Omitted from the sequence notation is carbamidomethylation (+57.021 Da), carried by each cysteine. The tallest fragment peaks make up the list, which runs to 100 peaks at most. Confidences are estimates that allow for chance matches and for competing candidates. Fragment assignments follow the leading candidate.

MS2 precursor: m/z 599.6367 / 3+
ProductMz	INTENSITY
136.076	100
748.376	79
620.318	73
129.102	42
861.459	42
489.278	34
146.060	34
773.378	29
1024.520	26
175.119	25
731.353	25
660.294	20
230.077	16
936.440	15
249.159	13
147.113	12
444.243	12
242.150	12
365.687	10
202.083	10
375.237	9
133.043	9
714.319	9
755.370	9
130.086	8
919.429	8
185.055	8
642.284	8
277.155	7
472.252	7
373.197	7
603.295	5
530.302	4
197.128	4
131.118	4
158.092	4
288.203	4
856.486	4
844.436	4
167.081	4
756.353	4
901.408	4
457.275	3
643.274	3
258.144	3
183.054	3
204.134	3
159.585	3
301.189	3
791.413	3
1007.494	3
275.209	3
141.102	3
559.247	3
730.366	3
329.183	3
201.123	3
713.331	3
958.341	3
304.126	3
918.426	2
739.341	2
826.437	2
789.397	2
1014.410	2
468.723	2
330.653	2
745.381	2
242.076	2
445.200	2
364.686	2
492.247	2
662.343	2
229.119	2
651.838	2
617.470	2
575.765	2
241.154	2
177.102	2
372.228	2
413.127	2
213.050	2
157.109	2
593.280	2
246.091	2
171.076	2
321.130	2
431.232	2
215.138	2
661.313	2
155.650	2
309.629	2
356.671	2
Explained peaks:
- Y immonium, 136.076
- y1-H2O, 157.109
- y1-NH3, 158.092
- y1, 175.119
- int. TL-H2O, 197.128
- int. SL, 201.123
- a2, 202.083
- b2-NH3, 213.050
- int. TL, 215.138
- b2, 230.077
- int. LQ, 242.150
- int. MN, 246.091
- int. LY-CO, 249.159
- int. LY, 277.155
- y2, 288.203
- int. NTL, 329.183
- b6^2+, 330.653
- y6-H2O^2+, 365.687
- y3, 375.237
- y7^2+, 431.232
- b4, 445.200
- int. KNTL, 457.275
- b8^2+, 468.723
- y4-NH3, 472.252
- y4, 489.278
- int. NTLY, 492.247
- b5, 559.247
- y5-NH3, 603.295
- y5, 620.318
- b6-H2O, 642.284
- b6, 660.294
- y6-H2O, 730.366
- y6-NH3, 731.353
- a7, 745.381
- y6, 748.376
- b7-H2O, 755.370
- b7-NH3, 756.353
- b7, 773.378
- y7-NH3, 844.436
- y7, 861.459
- b8-H2O, 918.426
- b8, 936.440
- y8-NH3, 1007.494
- y8, 1024.520
Likeliest peptide: DNSKNTLYLQMNSLR
Posterior probability: 99%
Modified residues: none
Intensity explained: 72%
Bond coverage: 12 of 14
Measured neutral mass: 1795.888 Da

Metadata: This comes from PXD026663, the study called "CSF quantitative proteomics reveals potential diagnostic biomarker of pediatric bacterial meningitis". The sample is from Homo sapiens. Sample conditions: material: cerebrospinal fluid. The peptides come from proteins digested with trypsin. The mass spectrometer was Q Exactive. Fragments with a clear isotope pattern were recalculated as singly charged ions.